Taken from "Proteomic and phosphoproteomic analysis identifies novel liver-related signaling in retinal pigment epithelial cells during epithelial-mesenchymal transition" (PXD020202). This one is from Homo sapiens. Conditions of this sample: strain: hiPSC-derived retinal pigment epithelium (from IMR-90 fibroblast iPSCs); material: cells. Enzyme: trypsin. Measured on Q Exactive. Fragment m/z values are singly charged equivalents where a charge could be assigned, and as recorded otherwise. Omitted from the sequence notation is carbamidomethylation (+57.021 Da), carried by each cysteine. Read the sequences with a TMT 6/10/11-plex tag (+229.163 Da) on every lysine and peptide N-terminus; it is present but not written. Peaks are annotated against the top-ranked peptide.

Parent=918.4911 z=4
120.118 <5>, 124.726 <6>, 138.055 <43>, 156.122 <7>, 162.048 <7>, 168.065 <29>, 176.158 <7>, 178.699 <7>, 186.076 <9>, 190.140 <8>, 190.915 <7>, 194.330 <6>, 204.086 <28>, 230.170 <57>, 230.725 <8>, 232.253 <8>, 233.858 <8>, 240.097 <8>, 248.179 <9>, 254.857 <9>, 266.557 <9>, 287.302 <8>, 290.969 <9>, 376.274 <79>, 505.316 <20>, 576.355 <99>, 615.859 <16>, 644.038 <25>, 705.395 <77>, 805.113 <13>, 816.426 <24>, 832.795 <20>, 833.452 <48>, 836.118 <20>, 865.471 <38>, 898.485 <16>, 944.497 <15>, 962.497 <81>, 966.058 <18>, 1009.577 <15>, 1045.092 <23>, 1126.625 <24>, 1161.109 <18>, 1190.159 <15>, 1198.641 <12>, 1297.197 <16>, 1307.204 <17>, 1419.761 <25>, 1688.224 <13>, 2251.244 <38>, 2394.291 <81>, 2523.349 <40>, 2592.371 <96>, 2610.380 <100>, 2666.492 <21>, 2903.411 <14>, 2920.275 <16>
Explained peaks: {"y1+": 376.274, "y2+": 505.316, "y3+": 576.355, "y4+": 705.395, "y5+": 833.452, "y6+": 962.497, "b11+++": 644.038, "b14+": 2251.244, "b17+": 2523.349, "b18+": 2610.380, "b20++": 1419.761, "y5-NH3+": 816.426, "y6-H2O+": 944.497, "b18-H2O+": 2592.371, "b18-NH3++": 1297.197, "cleaved tag": 230.170}
Putative IDs:
1) DKLPSTEVKEDSAYGSQSVEQEAEK [90%]
Molecular formula: C147[13C]16H264N34[15N]4O56 | Precursor error: -1.2 ppm | Bonds covered: 10 of 24 | Protein: Isoform 4 of Nuclear factor NF-kappa-B p100 subunit (NFKB2, Q00653-4) | Measured neutral mass: 3669.935 Da